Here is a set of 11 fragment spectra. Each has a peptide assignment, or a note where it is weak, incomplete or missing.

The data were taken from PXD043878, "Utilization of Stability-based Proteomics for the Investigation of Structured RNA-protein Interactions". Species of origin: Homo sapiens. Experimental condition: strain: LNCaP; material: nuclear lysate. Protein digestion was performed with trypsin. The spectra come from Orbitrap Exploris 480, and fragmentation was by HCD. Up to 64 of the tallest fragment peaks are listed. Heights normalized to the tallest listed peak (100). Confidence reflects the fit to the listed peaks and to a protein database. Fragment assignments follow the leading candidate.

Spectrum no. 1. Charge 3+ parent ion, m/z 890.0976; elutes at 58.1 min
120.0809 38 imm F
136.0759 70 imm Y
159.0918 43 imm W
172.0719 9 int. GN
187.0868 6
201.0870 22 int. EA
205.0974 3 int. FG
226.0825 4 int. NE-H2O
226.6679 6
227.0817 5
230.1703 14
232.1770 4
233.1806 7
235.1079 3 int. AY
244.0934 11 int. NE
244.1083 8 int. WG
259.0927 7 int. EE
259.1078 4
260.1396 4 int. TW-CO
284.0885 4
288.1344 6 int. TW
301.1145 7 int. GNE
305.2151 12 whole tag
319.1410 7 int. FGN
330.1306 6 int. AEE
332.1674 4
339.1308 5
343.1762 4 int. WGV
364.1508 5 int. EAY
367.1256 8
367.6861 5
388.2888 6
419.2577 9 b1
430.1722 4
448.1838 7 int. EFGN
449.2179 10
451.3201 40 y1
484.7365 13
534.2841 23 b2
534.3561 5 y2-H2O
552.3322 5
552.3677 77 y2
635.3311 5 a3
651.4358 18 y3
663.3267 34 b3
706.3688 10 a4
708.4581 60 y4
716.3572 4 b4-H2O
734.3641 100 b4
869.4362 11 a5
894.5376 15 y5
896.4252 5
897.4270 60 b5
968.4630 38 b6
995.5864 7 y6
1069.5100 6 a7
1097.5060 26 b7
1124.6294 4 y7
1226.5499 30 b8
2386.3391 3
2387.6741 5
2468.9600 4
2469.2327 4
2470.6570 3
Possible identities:
1. (+304.21)-NDEAYAEEFGNETWGVTK(+304.21) (99%)

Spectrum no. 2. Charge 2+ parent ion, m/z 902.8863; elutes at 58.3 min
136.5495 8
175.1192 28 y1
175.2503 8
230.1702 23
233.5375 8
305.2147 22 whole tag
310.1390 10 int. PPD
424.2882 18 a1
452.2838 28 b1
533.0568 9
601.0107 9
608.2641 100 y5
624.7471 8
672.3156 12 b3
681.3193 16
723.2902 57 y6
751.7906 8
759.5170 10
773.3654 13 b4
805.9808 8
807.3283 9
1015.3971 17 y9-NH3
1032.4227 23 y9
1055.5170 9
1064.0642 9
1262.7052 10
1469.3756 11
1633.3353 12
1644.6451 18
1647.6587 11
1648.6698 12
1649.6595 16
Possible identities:
1. (+304.21)-FC(+45.99)ATPPDDGNLC(+45.99)R (99%)

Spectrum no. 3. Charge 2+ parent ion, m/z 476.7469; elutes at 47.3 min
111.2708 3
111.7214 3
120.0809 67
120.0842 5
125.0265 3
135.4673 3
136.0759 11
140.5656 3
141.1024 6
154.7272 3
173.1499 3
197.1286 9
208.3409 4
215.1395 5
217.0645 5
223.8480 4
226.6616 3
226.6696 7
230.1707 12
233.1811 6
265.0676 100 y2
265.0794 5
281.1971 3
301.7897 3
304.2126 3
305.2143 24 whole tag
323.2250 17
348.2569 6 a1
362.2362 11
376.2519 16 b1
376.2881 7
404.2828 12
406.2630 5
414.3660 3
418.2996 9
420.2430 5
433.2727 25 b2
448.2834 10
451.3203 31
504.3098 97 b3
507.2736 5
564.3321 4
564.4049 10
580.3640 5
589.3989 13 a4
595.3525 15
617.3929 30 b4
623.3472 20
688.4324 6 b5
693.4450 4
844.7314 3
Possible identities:
1. (+304.21)-AGAIAPC(+45.99) (90%)

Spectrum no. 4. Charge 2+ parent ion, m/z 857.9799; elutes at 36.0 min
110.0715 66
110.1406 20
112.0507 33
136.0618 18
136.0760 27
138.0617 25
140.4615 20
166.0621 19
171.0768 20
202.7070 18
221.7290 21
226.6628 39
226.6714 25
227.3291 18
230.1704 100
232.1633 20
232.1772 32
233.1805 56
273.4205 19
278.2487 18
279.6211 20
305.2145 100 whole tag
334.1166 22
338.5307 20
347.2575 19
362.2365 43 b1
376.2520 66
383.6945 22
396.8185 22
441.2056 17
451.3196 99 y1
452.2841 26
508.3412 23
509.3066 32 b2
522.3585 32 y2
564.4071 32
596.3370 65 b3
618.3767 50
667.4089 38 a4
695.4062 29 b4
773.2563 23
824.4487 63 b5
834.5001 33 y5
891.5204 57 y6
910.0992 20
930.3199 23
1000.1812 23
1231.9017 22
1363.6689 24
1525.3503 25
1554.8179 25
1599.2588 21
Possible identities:
1. (+304.21)-GFSVEGPSQAK(+304.21) (99%)

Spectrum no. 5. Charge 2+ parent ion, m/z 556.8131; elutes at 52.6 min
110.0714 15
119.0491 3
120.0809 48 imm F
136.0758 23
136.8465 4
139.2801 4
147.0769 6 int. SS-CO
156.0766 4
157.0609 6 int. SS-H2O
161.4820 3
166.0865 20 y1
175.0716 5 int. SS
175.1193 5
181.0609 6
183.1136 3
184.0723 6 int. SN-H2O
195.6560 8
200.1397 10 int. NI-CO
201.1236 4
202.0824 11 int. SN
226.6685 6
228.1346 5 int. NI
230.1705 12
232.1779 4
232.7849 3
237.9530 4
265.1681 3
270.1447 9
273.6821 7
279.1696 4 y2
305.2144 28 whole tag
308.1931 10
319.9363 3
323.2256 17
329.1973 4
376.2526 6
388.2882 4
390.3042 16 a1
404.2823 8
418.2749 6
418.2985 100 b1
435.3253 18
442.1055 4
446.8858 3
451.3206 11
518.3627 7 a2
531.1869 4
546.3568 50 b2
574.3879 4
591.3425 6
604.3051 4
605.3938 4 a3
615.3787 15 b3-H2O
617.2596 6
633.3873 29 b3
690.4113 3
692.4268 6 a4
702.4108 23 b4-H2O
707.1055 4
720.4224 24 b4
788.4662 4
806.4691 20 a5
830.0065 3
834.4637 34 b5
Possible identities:
1. (+304.21)-LQSSNIF (98%)

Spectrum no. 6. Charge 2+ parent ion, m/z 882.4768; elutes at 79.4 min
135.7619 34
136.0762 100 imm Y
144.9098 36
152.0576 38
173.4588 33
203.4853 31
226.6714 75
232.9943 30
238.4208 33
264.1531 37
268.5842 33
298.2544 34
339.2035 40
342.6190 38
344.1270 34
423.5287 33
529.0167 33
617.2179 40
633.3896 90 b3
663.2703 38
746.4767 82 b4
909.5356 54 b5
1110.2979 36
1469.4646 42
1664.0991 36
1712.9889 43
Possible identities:
1. (+304.21)-TINLYPLTNYTF (60%)
2. something else (40%)

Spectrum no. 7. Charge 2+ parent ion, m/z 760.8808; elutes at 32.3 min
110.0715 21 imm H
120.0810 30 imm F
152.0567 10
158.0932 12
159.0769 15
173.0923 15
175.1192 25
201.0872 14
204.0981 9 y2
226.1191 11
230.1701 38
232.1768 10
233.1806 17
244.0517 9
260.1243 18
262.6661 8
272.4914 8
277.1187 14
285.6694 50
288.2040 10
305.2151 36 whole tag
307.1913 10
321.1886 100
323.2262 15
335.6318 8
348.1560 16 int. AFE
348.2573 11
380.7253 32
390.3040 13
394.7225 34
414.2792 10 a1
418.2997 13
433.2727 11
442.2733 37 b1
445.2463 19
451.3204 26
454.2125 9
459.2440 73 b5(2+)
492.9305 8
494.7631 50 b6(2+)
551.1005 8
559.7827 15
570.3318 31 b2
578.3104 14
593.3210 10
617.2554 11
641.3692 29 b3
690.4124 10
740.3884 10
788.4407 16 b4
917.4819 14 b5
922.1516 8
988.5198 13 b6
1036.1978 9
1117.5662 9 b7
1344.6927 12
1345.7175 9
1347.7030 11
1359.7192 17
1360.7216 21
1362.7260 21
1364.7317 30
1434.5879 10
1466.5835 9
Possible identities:
1. (+304.21)-HQAFEAELSAN (99%)

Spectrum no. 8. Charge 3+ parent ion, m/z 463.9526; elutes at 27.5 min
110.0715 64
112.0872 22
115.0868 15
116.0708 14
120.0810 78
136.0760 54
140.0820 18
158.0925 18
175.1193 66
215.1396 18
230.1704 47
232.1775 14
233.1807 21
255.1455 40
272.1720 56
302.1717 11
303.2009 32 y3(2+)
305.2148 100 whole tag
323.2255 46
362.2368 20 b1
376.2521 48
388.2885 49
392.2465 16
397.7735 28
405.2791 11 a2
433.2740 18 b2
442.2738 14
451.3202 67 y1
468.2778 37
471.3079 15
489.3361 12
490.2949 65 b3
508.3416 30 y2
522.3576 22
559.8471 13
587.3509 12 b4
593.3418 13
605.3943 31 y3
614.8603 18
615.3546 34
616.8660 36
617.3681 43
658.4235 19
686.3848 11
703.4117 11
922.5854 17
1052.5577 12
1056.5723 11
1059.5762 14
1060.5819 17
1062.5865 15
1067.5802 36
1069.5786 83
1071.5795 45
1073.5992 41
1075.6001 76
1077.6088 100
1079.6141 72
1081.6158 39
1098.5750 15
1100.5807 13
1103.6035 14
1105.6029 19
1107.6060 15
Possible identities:
1. (+304.21)-GAGPVPPGK(+304.21) selected as M+2 (80%)
2. something else (20%)

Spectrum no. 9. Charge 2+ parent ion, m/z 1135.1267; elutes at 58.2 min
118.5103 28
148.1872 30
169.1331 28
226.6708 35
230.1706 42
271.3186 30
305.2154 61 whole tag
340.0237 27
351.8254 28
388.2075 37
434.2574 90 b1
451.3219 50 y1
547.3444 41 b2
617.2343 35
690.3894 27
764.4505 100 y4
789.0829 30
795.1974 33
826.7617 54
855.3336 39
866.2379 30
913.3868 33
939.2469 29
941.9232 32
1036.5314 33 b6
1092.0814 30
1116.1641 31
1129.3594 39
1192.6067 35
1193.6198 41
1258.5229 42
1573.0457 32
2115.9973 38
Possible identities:
1. (+304.21)-EISTWDGVIVTPSEK(+304.21) (90%)

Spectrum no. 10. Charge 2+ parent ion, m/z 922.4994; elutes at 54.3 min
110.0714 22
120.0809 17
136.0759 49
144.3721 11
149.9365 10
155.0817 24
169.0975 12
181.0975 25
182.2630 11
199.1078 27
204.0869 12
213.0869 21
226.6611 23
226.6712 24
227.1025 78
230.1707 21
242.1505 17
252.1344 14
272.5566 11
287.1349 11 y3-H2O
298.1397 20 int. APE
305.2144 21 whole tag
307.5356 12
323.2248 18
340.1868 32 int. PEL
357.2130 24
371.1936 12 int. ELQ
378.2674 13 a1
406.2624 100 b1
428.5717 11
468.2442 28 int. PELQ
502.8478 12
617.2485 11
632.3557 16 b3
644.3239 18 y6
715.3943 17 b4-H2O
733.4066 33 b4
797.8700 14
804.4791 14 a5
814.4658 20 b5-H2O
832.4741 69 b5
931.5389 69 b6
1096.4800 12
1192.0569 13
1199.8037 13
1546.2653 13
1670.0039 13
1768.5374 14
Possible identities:
1. (+304.21)-TPETVVPTAPELQAS (85%)
2. something else (15%)

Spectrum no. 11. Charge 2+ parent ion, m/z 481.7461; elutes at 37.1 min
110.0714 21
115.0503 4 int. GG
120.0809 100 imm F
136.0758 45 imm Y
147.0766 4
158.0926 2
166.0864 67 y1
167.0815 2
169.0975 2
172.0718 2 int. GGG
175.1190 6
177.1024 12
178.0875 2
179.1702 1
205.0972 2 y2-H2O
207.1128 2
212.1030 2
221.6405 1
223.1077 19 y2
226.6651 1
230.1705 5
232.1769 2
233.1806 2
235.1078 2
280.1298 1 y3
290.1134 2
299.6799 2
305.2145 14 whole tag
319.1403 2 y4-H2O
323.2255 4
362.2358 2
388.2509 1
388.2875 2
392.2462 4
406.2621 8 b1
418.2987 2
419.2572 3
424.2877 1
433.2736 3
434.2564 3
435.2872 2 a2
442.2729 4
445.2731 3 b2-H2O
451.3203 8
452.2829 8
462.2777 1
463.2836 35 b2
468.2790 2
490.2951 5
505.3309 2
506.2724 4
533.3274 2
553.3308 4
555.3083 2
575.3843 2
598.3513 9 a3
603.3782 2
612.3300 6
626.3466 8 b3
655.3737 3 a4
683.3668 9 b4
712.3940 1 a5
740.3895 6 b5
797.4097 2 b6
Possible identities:
1. (+304.21)-TGYGGGF (98%)